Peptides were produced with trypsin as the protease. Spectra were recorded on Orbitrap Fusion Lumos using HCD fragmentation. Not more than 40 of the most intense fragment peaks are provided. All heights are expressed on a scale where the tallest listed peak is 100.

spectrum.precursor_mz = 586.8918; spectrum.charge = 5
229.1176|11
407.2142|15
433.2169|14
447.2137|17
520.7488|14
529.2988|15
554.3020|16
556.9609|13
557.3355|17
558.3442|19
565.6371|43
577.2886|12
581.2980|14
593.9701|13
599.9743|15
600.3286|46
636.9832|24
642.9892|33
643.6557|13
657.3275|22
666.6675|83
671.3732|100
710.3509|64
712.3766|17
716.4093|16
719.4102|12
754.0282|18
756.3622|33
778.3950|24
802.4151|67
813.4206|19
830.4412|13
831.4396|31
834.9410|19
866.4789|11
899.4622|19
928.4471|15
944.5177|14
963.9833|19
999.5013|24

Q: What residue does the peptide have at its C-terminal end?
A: That is arginine (R).

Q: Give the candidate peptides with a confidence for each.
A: KAITDAAMMAEELK[GG]KEQDTSAHLER
Confidence in the match: probable, 90%
Next best: KAITDAAMMAEELKK[GG]EQDTSAHLER - outside chance, 5%
The fragments leave the site open.

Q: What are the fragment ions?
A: 407.21 y7^2 | 529.30 b5 | 554.30 y4 | 556.96 y13^3 | 599.97 y14^3 | 600.33 b6 | 642.99 y15^3 | 657.33 y11^2 | 666.67 y16^3 | 671.37 b7 | 710.35 y17^3 | 712.38 y6 | 754.03 y18^3 | 778.40 y12^2 | 802.42 b8 | 813.42 y7 | 834.94 y13^2 | 899.46 y14^2 | 928.45 y8 | 963.98 y15^2 | 999.50 y16^2
Likely co-fragmented peptide: FREWHHFLVVNM[Oxidation]K [z=3] - 433.22 b3 | 719.41 y6 | 756.36 b5 | 866.48 y7